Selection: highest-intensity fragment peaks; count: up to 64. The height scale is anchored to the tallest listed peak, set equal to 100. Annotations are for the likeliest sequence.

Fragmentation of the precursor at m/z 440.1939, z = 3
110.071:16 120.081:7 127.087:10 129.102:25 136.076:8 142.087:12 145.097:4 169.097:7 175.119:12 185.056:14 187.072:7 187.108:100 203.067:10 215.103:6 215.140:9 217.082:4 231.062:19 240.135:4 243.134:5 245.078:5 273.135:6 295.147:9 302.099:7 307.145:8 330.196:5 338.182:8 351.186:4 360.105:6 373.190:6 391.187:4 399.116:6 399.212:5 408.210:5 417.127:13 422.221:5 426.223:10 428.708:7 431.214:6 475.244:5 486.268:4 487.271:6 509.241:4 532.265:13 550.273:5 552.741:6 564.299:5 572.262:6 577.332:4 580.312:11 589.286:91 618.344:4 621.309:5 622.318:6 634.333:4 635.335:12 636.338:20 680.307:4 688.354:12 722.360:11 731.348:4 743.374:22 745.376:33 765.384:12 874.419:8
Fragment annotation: 110.071 = Imm-H, 136.076 = Imm-Y, 187.072 = internal-EG, 187.108 = a2, 203.067 = internal-DD-CO, 215.103 = b2, 217.082 = internal-DE-CO, 231.062 = internal-DD, 245.078 = internal-DE, 295.147 = y5++, 302.099 = internal-DEG, 338.182 = y2, 360.105 = internal-DDE, 373.190 = y7++, 408.210 = internal-GGHR, 417.127 = internal-DDEG, 428.708 = y8-H2O++, 475.244 = y3, 532.265 = y4, 552.741 = y10++, 572.262 = y5-NH3, 589.286 = y5, 688.354 = y6, 745.376 = y7, 874.419 = y8
Match: DVDDEGVGGHRY - 99%
PTMs: none; Formula: C54H79N17O22; Calculated monoisotopic mass: 1317.5586 Da; Precursor mass error: +1.0 ppm; Explained intensity: 57%; Bonds covered: 8 of 11

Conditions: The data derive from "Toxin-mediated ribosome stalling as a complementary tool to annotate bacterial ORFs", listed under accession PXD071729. The material is from Mycobacterium tuberculosis H37Rv. The digesting enzyme was trypsin. The experiment used Orbitrap Eclipse as its mass spectrometer.